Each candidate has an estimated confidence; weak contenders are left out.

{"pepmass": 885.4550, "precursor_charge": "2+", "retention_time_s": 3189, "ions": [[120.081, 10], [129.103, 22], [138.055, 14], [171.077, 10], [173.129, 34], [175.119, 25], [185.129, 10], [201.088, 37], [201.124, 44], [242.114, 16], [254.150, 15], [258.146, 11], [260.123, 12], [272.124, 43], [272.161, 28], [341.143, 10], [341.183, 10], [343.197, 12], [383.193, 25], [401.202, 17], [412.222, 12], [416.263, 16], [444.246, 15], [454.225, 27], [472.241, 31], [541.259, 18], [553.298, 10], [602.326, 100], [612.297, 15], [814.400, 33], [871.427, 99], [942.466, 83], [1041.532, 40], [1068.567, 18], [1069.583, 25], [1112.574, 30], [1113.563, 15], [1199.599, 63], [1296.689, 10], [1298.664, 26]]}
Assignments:
175.119,y1
416.263,y3
602.326,y5
814.400,y7
871.427,y8
942.466,y9
1041.532,y10
1112.574,y11
1199.599,y12
1298.664,y13
201.124,b2
272.161,b3
401.202,b4
472.241,b5
254.150,b3-H2O
383.193,b4-H2O
454.225,b5-H2O
553.298,b6-H2O
173.129,a2
444.246,a5
185.129,int LA
201.088,int AE
258.146,int AVS
272.124,int AEA
341.143,int AGPD
Proposed sequence: SLAEAVSAVAGPDGELQR - confident
Calculated mass: 1768.8955 Da
Precursor error: -0.1 ppm
Share of listed intensity explained: 80%
Cleavages seen: 13 of 17
Measured neutral mass: 1768.895 Da
Residues whose order the peaks leave open: S1-L2, P12-D13, G14-E15, L16-Q17

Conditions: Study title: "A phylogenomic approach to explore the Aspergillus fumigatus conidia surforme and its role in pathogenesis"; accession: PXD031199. Enzyme used for proteolysis: trypsin. The data come from Q Exactive HF.